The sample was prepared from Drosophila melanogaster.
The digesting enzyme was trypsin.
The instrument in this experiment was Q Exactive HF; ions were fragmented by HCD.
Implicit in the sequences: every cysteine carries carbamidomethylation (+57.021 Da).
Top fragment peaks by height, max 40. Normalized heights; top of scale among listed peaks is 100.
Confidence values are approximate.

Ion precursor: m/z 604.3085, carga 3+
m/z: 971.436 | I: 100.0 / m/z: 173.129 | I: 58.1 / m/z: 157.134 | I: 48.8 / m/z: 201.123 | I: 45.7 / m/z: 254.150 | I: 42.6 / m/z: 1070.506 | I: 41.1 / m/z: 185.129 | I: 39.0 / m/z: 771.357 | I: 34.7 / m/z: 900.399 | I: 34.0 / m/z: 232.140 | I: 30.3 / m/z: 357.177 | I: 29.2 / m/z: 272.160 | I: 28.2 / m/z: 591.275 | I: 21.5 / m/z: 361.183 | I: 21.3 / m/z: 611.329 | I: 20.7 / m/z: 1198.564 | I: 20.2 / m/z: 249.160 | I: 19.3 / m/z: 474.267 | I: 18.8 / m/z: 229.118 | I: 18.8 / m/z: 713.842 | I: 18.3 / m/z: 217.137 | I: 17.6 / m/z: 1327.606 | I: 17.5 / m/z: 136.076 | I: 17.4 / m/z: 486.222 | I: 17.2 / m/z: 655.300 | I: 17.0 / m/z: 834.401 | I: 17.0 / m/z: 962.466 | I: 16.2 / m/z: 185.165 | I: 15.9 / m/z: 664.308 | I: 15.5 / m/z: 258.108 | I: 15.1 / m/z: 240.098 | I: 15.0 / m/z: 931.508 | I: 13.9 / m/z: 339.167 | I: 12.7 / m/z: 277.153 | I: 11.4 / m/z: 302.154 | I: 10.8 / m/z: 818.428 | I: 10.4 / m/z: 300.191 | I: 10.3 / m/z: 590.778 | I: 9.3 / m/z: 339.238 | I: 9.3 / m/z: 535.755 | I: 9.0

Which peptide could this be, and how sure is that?
1. LASIVEQVAECHLEGR, probability 99%

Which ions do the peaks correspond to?
y2 +GR 232.140
y3 +E 361.183
y4 +L 474.267
y5 +H 611.329
y6 +C 771.357
y7 +E 900.399
y8 +A 971.436
y8²⁺ 486.222
y9 +V 1070.506
y9²⁺ 535.755
y10 +Q 1198.564
y11 +E 1327.606
y11²⁺ 664.308
y12²⁺ +V 713.842
b2 +LA 185.129
b3 +S 272.160
y10-H2O²⁺ 590.778
y10-NH3²⁺ 591.275
y11-H2O²⁺ 655.300
b3-H2O 254.150
a2 157.134
int. SI-CO 173.129
int. SI 201.123
int. VE 229.118
int. EQ-H2O 240.098
int. EQ 258.108
int. SIV 300.191
int. VEQ-H2O 339.167
int. VEQ 357.177

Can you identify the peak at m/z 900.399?
The peak at m/z 900.399 comes from y7, that is, the last 7 residues (ECHLEGR), charge 1+.

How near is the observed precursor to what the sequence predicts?
We calculate m/z 604.3087, so the error is -0.4 ppm.

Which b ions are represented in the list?
b2 and b3.

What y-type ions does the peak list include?
y2, y3, y4, y5, y6, y7, y8, y9, y10, y11 and y12.